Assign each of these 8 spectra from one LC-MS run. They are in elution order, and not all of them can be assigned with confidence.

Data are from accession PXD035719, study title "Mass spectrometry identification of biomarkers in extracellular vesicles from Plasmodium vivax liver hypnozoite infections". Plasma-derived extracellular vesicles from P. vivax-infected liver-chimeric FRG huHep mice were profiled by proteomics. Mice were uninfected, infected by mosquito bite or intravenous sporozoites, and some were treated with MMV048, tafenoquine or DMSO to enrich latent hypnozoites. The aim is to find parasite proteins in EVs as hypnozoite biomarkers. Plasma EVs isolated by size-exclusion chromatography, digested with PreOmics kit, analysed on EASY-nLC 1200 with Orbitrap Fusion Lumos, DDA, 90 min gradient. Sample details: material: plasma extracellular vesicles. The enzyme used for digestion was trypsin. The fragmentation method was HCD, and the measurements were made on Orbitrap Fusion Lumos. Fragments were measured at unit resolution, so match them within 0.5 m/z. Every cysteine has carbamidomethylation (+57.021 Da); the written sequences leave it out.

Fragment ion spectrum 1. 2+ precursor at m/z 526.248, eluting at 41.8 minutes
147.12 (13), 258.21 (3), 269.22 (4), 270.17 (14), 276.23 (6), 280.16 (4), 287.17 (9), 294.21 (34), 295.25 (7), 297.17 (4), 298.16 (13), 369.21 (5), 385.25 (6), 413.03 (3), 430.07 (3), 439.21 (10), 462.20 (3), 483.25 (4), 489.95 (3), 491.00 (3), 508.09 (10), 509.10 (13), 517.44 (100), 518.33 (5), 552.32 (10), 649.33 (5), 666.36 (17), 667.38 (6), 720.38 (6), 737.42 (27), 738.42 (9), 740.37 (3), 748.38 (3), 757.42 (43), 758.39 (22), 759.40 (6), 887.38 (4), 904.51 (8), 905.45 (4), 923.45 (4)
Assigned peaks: 147.12: y1; 258.21: y2-H2O; 276.23: y2; 287.17: a2; 297.17: b2-H2O; 298.16: b2-NH3; 369.21: b3-NH3; 439.21: y3; 462.20: y7^2+; 483.25: b4-NH3; 517.44: precursor-H2O^2+; 552.32: y4; 649.33: y5-NH3; 666.36: y5; 667.38: y5 iso1; 720.38: y6-NH3; 737.42: y6; 738.42: y6 iso1; 748.38: a6; 887.38: b7-H2O; 923.45: y7
Top candidate: QWANLM(+31.99)EK
Probability correct: 0.90
Other candidates: none in contention
Cleavages seen: 7 of 7
Neutral mass: 1050.481 Da
Order taken from the database: none

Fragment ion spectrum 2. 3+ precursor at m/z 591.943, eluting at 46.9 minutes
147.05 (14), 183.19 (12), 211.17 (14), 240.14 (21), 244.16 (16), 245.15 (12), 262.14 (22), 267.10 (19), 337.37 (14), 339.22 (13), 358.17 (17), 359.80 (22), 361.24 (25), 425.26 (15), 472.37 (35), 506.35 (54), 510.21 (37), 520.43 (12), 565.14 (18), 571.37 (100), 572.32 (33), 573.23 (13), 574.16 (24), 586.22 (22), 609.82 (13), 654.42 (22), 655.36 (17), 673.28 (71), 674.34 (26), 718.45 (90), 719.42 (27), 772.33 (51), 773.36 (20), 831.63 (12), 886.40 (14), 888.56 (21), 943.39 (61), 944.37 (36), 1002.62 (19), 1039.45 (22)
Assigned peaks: 147.05: y1; 244.16: y2-H2O; 262.14: y2; 267.10: b2; 337.37: b5^2+; 359.80: y6^2+; 361.24: y3; 472.37: b8^2+; 510.21: b4; 571.37: y5; 572.32: y5 iso1; 586.22: precursor-H2O^3+; 673.28: b5; 674.34: b5 iso1; 718.45: y6; 719.42: y6 iso1; 772.33: b6; 773.36: b6 iso1; 831.63: y7; 886.40: b7; 888.56: y8; 943.39: b8; 944.37: b8 iso1; 1002.62: y9; 1039.45: b9-NH3
Top candidate: HEQDM(+31.99)VNGIM(+15.99)PIVDK
Probability correct: 0.90
Other candidates: none in contention
Cleavages seen: 11 of 14
Neutral mass: 1772.807 Da
Order taken from the database: H1-E2, Q3-D4, P11-I12

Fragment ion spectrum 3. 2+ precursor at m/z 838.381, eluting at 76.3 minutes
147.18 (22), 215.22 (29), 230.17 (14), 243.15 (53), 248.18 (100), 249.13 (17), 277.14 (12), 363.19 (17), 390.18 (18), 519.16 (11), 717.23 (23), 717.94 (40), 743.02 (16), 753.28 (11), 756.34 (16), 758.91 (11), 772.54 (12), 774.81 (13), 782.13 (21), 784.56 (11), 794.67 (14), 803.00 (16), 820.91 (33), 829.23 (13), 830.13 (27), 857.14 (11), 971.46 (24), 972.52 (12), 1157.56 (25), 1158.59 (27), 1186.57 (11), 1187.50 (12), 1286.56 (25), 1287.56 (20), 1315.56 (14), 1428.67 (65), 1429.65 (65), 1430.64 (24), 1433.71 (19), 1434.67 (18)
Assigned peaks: 147.18: y1; 215.22: a2; 230.17: y2-H2O; 243.15: b2; 248.18: y2; 390.18: b3; 519.16: b4; 756.34: y7; 782.13: y13^2+; 829.23: precursor-H2O^2+; 971.46: y9; 972.52: y9 iso1; 1157.56: y10; 1286.56: y11; 1287.56: y11 iso1; 1428.67: b12; 1429.65: b12 iso1; 1433.71: y12; 1434.67: y12 iso1
Top candidate: IEFEWNTGTNVDTK + a sodium ion in place of a proton (+21.982 Da) (site open)
Probability correct: 0.90
Other candidates: none in contention
Neutral mass: 1674.747 Da

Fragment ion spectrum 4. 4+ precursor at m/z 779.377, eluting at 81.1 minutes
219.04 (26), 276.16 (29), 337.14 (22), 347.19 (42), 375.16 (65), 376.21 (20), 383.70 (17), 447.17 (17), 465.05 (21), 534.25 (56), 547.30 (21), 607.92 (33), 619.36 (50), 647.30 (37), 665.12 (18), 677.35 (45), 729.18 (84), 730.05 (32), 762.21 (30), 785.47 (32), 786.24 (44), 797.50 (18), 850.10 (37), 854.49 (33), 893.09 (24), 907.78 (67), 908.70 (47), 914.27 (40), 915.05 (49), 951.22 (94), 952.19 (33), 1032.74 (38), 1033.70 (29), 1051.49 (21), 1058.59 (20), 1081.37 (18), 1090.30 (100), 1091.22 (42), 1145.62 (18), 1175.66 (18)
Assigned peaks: 219.04: b2; 276.16: b3; 375.16: b4; 376.21: b4 iso1; 383.70: b7^2+; 607.92: y10^2+ or b11^2+; 729.18: y12^2+; 785.47: y13^2+; 850.10: y14^2+; 907.78: y15^2+; 914.27: y23^3+; 951.22: y16^2+ or b17^2+; 1032.74: y17^2+; 1051.49: b10; 1081.37: y18-H2O^2+ or y18-NH3^2+; 1090.30: y18^2+
Top candidate: AM(+15.99)GVPM(+31.99)MGLDYSDEINQVVEVRETVRK
Probability correct: 0.30
Other candidates: none in contention
Neutral mass: 3113.479 Da

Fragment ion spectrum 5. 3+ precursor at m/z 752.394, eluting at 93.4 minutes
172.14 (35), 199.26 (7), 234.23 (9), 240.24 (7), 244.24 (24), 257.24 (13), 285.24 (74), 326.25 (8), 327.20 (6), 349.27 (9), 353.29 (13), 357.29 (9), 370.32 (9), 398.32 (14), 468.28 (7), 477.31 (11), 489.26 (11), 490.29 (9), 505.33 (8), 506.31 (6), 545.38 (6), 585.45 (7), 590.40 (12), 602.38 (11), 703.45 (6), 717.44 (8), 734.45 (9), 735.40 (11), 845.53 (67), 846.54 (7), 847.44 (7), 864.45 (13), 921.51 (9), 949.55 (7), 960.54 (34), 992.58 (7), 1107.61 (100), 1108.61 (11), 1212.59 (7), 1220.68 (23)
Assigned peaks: 234.23: y2; 349.27: y3; 357.29: b4; 468.28: b5-H2O; 477.31: y5; 585.45: b6; 590.40: y6; 703.45: y7; 735.40: y14^2+; 921.51: y9; 949.55: y18^2+; 1212.59: y11
Top candidate: AALTEVSLGSIYQAM(+15.99)ILGADSK at M+1
Probability correct: 0.90
Other candidates: none in contention
Cleavages seen: 10 of 21
Neutral mass: 2254.160 Da (M+1 peak)
Order taken from the database: A1-T4, E5-V6, S7-L8, G9-I11, Y12-Q13, A14-M15, G18-A19, S21-K22

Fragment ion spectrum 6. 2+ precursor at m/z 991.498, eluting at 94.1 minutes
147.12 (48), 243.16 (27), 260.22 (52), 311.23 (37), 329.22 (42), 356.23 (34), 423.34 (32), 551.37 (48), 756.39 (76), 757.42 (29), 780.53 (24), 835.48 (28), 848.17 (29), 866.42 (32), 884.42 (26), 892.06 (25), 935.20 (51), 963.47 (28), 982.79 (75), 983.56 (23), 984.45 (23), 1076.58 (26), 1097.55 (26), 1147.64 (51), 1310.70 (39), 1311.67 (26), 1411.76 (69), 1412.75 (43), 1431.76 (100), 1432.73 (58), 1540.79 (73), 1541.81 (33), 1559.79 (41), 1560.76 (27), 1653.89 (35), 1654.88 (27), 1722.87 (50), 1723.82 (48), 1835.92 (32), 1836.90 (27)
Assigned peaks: 147.12: y1; 243.16: y2-NH3; 260.22: y2; 311.23: b3-H2O; 329.22: b3; 423.34: y3; 551.37: y4; 835.48: y6 or b7; 935.20: y15^2+; 963.47: y7; 982.79: precursor-H2O^2+; 1076.58: y8; 1147.64: y9; 1310.70: y10; 1311.67: y10 iso1; 1411.76: y11; 1412.75: y11 iso1; 1431.76: b12; 1432.73: b12 iso1; 1540.79: y12; 1541.81: y12 iso1; 1559.79: b13; 1560.76: b13 iso1; 1653.89: y13; 1654.88: y13 iso1; 1722.87: b14; 1723.82: b14 iso1; 1835.92: b15; 1836.90: b15 iso1
Top candidate: LSQLETYAIQFDQYIK with a sodium ion in place of a proton (+21.982 Da) (unlocalised)
Probability correct: 0.90
Other candidates: none in contention
Neutral mass: 1980.981 Da

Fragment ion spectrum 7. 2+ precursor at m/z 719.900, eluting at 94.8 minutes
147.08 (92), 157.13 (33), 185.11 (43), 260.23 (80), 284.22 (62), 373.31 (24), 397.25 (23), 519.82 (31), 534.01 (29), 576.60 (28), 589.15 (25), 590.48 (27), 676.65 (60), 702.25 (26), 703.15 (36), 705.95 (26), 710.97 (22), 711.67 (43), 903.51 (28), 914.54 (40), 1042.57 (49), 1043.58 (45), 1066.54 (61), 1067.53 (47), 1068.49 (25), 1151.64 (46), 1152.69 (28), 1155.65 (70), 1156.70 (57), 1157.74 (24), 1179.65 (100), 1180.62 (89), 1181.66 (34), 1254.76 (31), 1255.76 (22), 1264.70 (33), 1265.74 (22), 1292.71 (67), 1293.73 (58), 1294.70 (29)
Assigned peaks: 147.08: y1; 157.13: a2; 185.11: b2; 260.23: y2; 284.22: b3; 373.31: y3; 397.25: b4; 676.65: y12^2+; 710.97: precursor-H2O^2+; 903.51: b9; 914.54: y8; 1042.57: y9; 1066.54: b10; 1067.53: b10 iso1; 1155.65: y10; 1156.70: y10 iso1; 1179.65: b11; 1180.62: b11 iso1; 1254.76: y11; 1255.76: y11 iso1; 1292.71: b12; 1293.73: b12 iso1
Top candidate: SPVLQDIAGYLLK and a sodium ion in place of a proton (+21.982 Da), position not fixed by the fragments
Probability correct: 0.90
Other candidates: none in contention
Neutral mass: 1437.785 Da

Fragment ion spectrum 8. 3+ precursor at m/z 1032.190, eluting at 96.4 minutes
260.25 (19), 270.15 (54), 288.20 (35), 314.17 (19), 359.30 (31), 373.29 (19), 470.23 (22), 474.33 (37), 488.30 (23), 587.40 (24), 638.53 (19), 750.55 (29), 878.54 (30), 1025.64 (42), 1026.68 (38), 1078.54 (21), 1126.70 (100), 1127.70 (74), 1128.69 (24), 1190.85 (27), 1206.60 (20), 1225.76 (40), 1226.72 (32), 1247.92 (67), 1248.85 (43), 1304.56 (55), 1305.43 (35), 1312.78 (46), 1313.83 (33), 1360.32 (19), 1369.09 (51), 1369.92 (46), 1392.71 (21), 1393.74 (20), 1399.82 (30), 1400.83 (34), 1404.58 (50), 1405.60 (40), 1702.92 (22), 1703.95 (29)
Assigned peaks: no assignments
Top candidate: unassigned
Neutral mass: 3093.548 Da